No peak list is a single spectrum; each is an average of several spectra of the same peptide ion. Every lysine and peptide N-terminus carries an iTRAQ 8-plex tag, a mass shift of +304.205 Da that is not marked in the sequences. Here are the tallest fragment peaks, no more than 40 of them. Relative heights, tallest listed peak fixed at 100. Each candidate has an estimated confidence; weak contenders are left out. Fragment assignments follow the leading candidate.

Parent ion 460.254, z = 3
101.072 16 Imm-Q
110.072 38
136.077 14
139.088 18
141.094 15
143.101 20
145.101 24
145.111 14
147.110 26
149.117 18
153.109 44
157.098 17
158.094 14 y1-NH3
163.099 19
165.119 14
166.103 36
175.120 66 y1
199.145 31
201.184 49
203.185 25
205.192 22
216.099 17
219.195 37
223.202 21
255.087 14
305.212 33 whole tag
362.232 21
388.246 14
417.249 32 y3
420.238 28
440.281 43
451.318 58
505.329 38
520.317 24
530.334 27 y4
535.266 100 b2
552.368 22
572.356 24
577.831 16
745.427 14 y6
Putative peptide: DDVSQIIER - 0.99
Calculated monoisotopic mass: 1377.7407 Da; Intensity explained: 27%; Protein match: Uncharacterized lipoprotein YgdR (ygdR, P65294); Position in protein: 64-72; Order taken from the database: D1-D2, S4-Q5, I7-E8

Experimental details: Species: Escherichia coli. The technique used to fragment the peptides was HCD.